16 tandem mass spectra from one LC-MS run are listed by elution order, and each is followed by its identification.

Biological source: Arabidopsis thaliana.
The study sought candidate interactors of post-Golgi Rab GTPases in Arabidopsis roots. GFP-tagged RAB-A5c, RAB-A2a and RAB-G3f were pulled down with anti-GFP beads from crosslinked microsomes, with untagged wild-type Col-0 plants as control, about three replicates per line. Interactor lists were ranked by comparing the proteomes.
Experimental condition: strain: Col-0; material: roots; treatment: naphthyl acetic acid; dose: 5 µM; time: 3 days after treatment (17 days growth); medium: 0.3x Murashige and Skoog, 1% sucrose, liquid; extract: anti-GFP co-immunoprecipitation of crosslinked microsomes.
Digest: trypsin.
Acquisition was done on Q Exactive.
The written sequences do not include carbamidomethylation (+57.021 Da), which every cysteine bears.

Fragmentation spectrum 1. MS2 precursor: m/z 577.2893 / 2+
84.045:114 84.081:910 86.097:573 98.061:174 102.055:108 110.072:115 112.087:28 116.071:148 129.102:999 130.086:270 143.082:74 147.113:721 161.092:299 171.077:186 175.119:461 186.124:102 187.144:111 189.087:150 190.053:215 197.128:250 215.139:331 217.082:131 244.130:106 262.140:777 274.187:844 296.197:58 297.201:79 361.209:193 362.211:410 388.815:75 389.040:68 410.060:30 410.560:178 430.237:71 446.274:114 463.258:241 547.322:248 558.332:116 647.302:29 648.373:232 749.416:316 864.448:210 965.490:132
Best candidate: TSTDTTTSIAR, very high, 99%
Elemental formula: C45H80N14O21
Theoretical neutral mass: 1152.5622 Da
Explained peaks:
- L/I immonium, 86.097
- R-NH3 immonium, 112.087
- a2, 161.092
- b2-H2O, 171.077
- y1, 175.119
- b2, 189.087
- a3, 262.140
- y4, 446.274
- y5, 547.322
- y6, 648.373
- y7, 749.416
- y8, 864.448
- y9, 965.490

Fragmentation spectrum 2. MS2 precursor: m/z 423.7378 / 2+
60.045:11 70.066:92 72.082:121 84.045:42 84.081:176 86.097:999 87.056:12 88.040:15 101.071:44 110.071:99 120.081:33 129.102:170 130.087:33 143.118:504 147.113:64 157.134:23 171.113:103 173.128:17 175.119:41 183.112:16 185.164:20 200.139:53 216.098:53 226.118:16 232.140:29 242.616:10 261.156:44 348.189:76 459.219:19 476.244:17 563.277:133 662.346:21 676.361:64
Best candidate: GLLSQSNK, very high, 99%
Elemental formula: C35H63N11O13
Theoretical neutral mass: 845.4607 Da
Explained peaks:
- S immonium, 60.045
- Q-NH3 immonium, 84.045
- K-NH3 immonium, 84.081
- L/I immonium, 86.097
- N immonium, 87.056
- Q immonium, 101.071
- y1-H2O, 129.102
- y1-NH3, 130.087
- a2, 143.118
- y1, 147.113
- b2, 171.113
- SQ internal, 216.098
- y2, 261.156
- y3, 348.189
- y4-NH3, 459.219
- y4, 476.244
- y5, 563.277
- y6, 676.361

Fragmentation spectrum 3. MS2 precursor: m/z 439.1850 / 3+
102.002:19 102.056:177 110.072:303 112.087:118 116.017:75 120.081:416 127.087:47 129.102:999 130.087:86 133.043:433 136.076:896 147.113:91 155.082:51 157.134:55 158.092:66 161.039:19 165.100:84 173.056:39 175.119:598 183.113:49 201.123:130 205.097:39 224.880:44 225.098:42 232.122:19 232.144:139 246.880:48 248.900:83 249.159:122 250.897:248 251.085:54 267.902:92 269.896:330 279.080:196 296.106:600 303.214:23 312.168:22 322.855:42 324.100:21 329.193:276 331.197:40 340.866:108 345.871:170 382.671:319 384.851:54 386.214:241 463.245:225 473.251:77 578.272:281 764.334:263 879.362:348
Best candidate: CYLDGEDCKR, very high, 99%
Elemental formula: C52H82N16O20S2
Theoretical neutral mass: 1314.5333 Da
Explained peaks:
- E immonium, 102.056
- R-NH3 immonium, 112.087
- a1, 133.043
- Y immonium, 136.076
- y1-NH3, 158.092
- DG internal, 173.056
- y1, 175.119
- a2, 296.106
- y2, 303.214
- b2, 324.100
- y6++, 382.671
- y3, 463.245
- y4, 578.272
- y6, 764.334
- y7, 879.362

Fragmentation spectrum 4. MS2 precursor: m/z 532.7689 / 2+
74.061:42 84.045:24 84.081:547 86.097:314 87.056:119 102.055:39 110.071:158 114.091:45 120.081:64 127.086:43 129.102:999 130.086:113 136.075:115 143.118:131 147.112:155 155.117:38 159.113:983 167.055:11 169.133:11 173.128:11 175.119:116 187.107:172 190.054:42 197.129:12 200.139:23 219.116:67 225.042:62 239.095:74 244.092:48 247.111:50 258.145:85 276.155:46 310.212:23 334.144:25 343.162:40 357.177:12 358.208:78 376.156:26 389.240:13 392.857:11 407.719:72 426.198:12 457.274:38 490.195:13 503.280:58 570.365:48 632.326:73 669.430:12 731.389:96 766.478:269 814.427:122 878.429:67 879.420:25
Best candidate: SVM(ox)VENIEK, very high, 99%
Elemental formula: C44H77N11O17S
Theoretical neutral mass: 1063.5220 Da
Explained peaks:
- E-H2O immonium, 84.045
- K-NH3 immonium, 84.081
- L/I immonium, 86.097
- N immonium, 87.056
- E immonium, 102.055
- y1-H2O, 129.102
- y1-NH3, 130.086
- y1, 147.112
- a2, 159.113
- b2, 187.107
- y2-H2O, 258.145
- y2, 276.155
- b3, 334.144
- VEN internal, 343.162
- ENI internal, 357.177
- M(ox)VE internal, 376.156
- y3, 389.240
- M(ox)VEN internal, 490.195
- y4, 503.280
- y5, 632.326
- y6, 731.389
- y7-CH4SO, 814.427
- y7, 878.429
Looks chimeric with: AVKPVLVGGPK [z=2] - y4 358.208, y5 457.274, y7 669.430, y8 766.478

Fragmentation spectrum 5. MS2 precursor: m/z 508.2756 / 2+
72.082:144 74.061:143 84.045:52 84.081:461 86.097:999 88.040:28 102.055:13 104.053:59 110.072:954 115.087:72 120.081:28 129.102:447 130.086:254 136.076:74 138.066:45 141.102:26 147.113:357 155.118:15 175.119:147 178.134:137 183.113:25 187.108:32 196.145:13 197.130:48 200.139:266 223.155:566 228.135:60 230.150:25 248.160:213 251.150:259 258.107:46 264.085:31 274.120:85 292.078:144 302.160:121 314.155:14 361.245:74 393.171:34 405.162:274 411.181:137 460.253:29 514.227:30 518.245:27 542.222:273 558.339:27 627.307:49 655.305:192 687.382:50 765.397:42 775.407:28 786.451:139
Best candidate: HICMILTK, very high, 99%
Elemental formula: C44H78N12O11S2
Theoretical neutral mass: 1014.5354 Da
Explained peaks:
- T immonium, 74.061
- K-NH3 immonium, 84.081
- L/I immonium, 86.097
- M immonium, 104.053
- H immonium, 110.072
- y1-H2O, 129.102
- y1-NH3, 130.086
- y1, 147.113
- a2, 223.155
- y2-H2O, 230.150
- y2, 248.160
- b2, 251.150
- CM-CO internal, 264.085
- IC internal, 274.120
- CM internal, 292.078
- y3, 361.245
- b3-H2O, 393.171
- ICM internal, 405.162
- b3, 411.181
- a4, 514.227
- ICMI internal, 518.245
- b4, 542.222
- a5, 627.307
- b5, 655.305
- y6, 765.397

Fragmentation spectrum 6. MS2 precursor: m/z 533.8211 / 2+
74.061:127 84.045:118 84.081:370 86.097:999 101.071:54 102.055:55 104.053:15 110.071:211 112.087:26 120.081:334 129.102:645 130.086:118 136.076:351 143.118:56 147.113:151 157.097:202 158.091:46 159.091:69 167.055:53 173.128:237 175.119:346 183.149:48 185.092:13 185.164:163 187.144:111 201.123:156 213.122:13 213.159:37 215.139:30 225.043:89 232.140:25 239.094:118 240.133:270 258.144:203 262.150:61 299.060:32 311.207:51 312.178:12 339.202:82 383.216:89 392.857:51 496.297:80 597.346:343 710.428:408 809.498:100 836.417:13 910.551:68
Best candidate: GVTVITIAHR, very high, 99%
Elemental formula: C47H83N15O13
Theoretical neutral mass: 1065.6295 Da
Explained peaks:
- T immonium, 74.061
- L/I immonium, 86.097
- H immonium, 110.071
- R-NH3 immonium, 112.087
- a2, 129.102
- b2, 157.097
- y1-NH3, 158.091
- VT-CO internal, 173.128
- y1, 175.119
- VI-CO internal, 185.164
- IT-CO internal, 187.144
- VT internal, 201.123
- VI internal, 213.159
- IT internal, 215.139
- b3-H2O, 240.133
- b3, 258.144
- y2, 312.178
- b4-H2O, 339.202
- y3, 383.216
- y4, 496.297
- y5, 597.346
- y6, 710.428
- y7, 809.498
- y8, 910.551

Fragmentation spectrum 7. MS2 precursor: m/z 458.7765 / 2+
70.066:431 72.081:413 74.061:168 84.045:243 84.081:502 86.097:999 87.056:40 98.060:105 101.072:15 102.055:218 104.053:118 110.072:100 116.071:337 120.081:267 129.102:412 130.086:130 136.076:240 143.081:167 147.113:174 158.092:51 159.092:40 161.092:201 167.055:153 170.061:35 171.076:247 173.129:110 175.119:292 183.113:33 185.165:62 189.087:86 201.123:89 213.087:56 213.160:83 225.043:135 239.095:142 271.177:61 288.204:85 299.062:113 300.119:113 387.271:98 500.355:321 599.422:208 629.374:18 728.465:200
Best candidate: STEVIVIR, very high, 99%
Elemental formula: C40H73N11O13
Theoretical neutral mass: 915.5389 Da
Explained peaks:
- V immonium, 72.081
- T immonium, 74.061
- E-H2O immonium, 84.045
- L/I immonium, 86.097
- E immonium, 102.055
- y1-NH3, 158.092
- a2, 161.092
- b2-H2O, 171.076
- y1, 175.119
- VI-CO internal, 185.165
- b2, 189.087
- VI internal, 213.160
- y2-NH3, 271.177
- y2, 288.204
- b3-H2O, 300.119
- y3, 387.271
- y4, 500.355
- y5, 599.422
- y6, 728.465

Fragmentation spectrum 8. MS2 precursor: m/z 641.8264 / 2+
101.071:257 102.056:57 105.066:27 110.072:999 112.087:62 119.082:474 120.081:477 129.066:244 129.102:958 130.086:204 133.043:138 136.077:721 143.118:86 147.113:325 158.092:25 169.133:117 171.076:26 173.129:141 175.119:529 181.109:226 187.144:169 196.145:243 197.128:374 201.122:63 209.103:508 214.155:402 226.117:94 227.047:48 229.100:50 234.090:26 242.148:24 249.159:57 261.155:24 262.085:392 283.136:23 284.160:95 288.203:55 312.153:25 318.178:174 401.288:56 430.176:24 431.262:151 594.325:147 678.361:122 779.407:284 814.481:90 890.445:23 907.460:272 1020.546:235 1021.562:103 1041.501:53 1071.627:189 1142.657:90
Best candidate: QISCSLYLGNK, very high, 99%
Elemental formula: C55H91N15O18S
Theoretical neutral mass: 1281.6387 Da
Species: Arabidopsis thaliana
Explained peaks:
- a1, 101.071
- y1-H2O, 129.102
- y1-NH3, 130.086
- C(cam) immonium, 133.043
- Y immonium, 136.077
- y1, 147.113
- a2, 214.155
- b2, 242.148
- y2, 261.155
- b3-NH3, 312.153
- y3, 318.178
- y4, 431.262
- y5, 594.325
- y9, 1041.501

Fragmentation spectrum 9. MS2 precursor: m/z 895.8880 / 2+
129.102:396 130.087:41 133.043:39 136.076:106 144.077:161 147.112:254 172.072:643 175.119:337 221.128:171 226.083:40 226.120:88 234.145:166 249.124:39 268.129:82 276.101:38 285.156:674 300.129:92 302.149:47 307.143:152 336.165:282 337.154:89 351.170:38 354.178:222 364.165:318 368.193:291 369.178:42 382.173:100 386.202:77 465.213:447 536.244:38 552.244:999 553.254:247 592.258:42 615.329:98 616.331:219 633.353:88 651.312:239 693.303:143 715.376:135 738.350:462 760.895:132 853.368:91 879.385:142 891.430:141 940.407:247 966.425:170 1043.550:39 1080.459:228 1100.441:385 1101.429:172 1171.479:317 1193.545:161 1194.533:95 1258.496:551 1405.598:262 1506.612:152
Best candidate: NGLTFSACSDSVSTGCK, very high, 99%
Elemental formula: C71H115N21O29S2
Theoretical neutral mass: 1789.7611 Da
Explained peaks:
- y1-H2O, 129.102
- y1-NH3, 130.087
- C(cam) immonium, 133.043
- a2, 144.077
- y1, 147.112
- b2, 172.072
- TF-CO internal, 221.128
- TF internal, 249.124
- b3-NH3, 268.129
- b3, 285.156
- y2, 307.143
- y3, 364.165
- b4-H2O, 368.193
- b4-NH3, 369.178
- b4, 386.202
- y4, 465.213
- y5, 552.244
- y6, 651.312
- y7, 738.350
- y8, 853.368
- y9, 940.407
- y10, 1100.441
- y11, 1171.479
- y12, 1258.496
- y14, 1506.612

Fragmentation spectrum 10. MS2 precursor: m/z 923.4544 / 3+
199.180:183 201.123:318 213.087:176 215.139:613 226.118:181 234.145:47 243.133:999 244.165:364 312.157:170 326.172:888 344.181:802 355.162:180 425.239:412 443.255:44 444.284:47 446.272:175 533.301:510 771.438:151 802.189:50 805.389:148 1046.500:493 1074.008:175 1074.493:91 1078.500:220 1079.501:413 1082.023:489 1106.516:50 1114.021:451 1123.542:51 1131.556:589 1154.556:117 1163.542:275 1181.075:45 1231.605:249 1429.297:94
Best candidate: IETVVAGNYLEM(ox)EREEENISGNKK, high, 90%
Elemental formula: C116H190N32O44S
Theoretical neutral mass: 2767.3334 Da
Species: Arabidopsis thaliana
Explained peaks:
- TV internal, 201.123
- a2, 215.139
- b2, 243.133
- b3-H2O, 326.172
- b3, 344.181
- b4-H2O, 425.239
- b4, 443.255
- y4, 446.272
- y5, 533.301
- y18-CH4SO++, 1046.500
- y18++, 1078.500
- y19-CH4SO++, 1082.023
- y19++, 1114.021
- y20-CH4SO++, 1131.556
- y20-H2O++, 1154.556
- y20++, 1163.542

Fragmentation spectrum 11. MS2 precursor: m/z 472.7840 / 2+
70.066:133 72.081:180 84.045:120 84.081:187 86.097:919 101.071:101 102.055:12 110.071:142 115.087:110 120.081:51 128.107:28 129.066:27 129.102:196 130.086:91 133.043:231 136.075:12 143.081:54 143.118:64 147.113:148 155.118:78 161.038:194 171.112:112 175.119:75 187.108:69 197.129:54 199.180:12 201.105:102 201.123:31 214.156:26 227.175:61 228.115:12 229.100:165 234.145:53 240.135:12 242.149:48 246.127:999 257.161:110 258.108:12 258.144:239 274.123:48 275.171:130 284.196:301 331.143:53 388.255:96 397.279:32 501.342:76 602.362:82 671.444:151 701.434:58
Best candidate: CIGILLQK, very high, 99%
Elemental formula: C42H77N11O11S
Theoretical neutral mass: 943.5525 Da
Explained peaks:
- Q-NH3 immonium, 84.045
- K-NH3 immonium, 84.081
- L/I immonium, 86.097
- Q immonium, 101.071
- y1-H2O, 129.102
- y1-NH3, 130.086
- a1, 133.043
- IG-CO internal, 143.118
- y1, 147.113
- IG internal, 171.112
- IL-CO internal, 199.180
- LQ-CO internal, 214.156
- IL internal, 227.175
- LQ internal, 242.149
- a2, 246.127
- y2-H2O, 257.161
- y2-NH3, 258.144
- b2, 274.123
- y2, 275.171
- IGI internal, 284.196
- b3, 331.143
- y3, 388.255
- IGIL internal, 397.279
- y4, 501.342
- y6, 671.444

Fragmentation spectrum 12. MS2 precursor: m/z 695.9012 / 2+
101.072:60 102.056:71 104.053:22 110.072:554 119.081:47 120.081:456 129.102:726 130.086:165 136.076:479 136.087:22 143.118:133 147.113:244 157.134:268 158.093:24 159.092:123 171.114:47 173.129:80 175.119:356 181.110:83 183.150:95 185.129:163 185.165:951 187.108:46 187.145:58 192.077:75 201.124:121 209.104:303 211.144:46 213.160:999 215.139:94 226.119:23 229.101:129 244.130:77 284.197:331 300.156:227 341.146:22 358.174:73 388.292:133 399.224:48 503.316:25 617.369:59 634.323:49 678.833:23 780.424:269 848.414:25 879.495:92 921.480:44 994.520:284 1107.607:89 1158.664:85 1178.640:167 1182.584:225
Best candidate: VLALDVYNDKIK, very high, 99%
Elemental formula: C64H107N15O19
Theoretical neutral mass: 1389.7868 Da
Explained peaks:
- y1-H2O, 129.102
- y1-NH3, 130.086
- Y immonium, 136.076
- y1, 147.113
- LA-CO internal, 157.134
- LA internal, 185.129
- a2, 185.165
- b2, 213.160
- DK internal, 244.130
- b3, 284.197
- ALD internal, 300.156
- NDK internal, 358.174
- y3, 388.292
- ALDV internal, 399.224
- y4, 503.316
- y5, 617.369
- y6, 780.424
- y7, 879.495
- y8, 994.520
- y9, 1107.607
- y10, 1178.640

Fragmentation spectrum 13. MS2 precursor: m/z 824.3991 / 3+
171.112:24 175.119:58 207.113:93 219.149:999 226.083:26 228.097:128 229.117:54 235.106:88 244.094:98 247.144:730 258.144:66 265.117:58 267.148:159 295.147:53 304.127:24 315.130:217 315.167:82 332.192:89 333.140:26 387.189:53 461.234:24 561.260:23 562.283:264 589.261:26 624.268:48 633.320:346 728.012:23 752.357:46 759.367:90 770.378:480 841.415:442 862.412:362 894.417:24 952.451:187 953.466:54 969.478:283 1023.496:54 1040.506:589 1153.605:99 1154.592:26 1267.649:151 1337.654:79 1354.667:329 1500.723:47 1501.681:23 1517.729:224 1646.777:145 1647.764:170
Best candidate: VFFSSSAVEYSNLAQAHATENAK, very high, 99%
Elemental formula: C109H163N29O37
Theoretical neutral mass: 2470.1765 Da
Species: Arabidopsis thaliana
Explained peaks:
- AV internal, 171.112
- FS-CO internal, 207.113
- a2, 219.149
- EN-H2O internal, 226.083
- VE internal, 229.117
- FS internal, 235.106
- EN internal, 244.094
- b2, 247.144
- SAV internal, 258.144
- ENA internal, 315.130
- y3-NH3, 315.167
- y3, 332.192
- SSSA internal, 333.140
- SAVE internal, 387.189
- y4, 461.234
- y5, 562.283
- y6, 633.320
- y14++, 759.367
- y7, 770.378
- y8, 841.415
- y18++, 952.451
- y9, 969.478
- y10-NH3, 1023.496
- y10, 1040.506
- y11, 1153.605
- y12, 1267.649
- y13-NH3, 1337.654
- y13, 1354.667
- y14-NH3, 1500.723
- y14, 1517.729
- y15, 1646.777

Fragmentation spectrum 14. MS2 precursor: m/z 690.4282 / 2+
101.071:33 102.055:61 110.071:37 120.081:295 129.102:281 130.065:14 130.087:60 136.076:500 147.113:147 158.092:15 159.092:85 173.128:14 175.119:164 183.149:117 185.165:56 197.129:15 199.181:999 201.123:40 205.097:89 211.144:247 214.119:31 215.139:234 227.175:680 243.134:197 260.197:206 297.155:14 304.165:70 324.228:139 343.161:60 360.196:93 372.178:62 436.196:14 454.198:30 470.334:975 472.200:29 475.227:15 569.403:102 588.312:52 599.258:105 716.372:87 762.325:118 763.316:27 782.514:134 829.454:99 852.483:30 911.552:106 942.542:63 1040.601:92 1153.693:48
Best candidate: LIIEEGGVVPLLK, very high, 99%
Elemental formula: C65H114N14O18
Theoretical neutral mass: 1378.8436 Da
Explained peaks:
- E immonium, 102.055
- y1-H2O, 129.102
- y1-NH3, 130.087
- y1, 147.113
- PL-CO internal, 183.149
- VP internal, 197.129
- a2, 199.181
- PL internal, 211.144
- GGV internal, 214.119
- IE-CO internal, 215.139
- b2, 227.175
- IE internal, 243.134
- y2, 260.197
- PLL internal, 324.228
- EGGV internal, 343.161
- IEE internal, 372.178
- y4, 470.334
- y5, 569.403
- y8, 782.514
- y9, 911.552
- y10, 1040.601
- y11, 1153.693

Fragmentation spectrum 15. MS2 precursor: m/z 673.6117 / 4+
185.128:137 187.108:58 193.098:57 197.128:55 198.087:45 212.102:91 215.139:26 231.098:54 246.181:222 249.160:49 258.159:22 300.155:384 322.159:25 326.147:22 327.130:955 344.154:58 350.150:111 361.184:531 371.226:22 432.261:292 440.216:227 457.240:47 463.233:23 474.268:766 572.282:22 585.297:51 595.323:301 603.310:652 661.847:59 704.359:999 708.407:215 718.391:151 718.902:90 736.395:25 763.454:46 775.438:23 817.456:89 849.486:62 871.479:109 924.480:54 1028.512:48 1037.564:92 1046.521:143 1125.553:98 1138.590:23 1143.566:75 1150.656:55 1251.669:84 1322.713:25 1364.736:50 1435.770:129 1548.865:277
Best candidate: AIDVTSLKHDLELLPGGDLTEIGER, high, 90%
Elemental formula: C117H195N31O41
Theoretical neutral mass: 2690.4127 Da
Explained peaks:
- b2, 185.128
- LT-H2O internal, 197.128
- PGG internal, 212.102
- LT internal, 215.139
- TE internal, 231.098
- b3, 300.155
- PGGD internal, 327.130
- y3-NH3, 344.154
- y3, 361.184
- PGGDL internal, 440.216
- y4-NH3, 457.240
- y4, 474.268
- y11++, 572.282
- y5-H2O, 585.297
- y5, 603.310
- b12++, 661.847
- y6, 704.359
- b13++, 718.391
- y7, 817.456
- b17-H2O++, 871.479
- y10-H2O, 1028.512
- y10, 1046.521
- y11-H2O, 1125.553
- y21-NH3++, 1138.590
- y11, 1143.566
- b12, 1322.713
- b13, 1435.770
- b14, 1548.865

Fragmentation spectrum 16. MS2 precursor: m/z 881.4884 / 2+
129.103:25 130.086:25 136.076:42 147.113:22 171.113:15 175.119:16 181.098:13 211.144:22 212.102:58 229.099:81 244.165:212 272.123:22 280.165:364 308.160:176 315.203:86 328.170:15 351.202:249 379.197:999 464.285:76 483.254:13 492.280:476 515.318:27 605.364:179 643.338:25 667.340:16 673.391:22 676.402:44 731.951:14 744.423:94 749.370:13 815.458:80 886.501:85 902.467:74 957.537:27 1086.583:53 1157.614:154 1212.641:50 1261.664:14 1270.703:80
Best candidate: (pyro)-QPVALIAEAAAASASLAPK, very high, 99%
Elemental formula: C79H132N20O25
Theoretical neutral mass: 1760.9672 Da
Explained peaks:
- y1-H2O, 129.103
- y1-NH3, 130.086
- y1, 147.113
- VA internal, 171.113
- a2, 181.098
- y2, 244.165
- AEA internal, 272.123
- a3, 280.165
- b3, 308.160
- y3, 315.203
- a4, 351.202
- b4, 379.197
- a5, 464.285
- b5, 492.280
- y5, 515.318
- b6, 605.364
- y7, 673.391
- b7, 676.402
- y8, 744.423
- y9, 815.458
- y10, 886.501
- y11, 957.537
- y12, 1086.583
- y13, 1157.614
- y14, 1270.703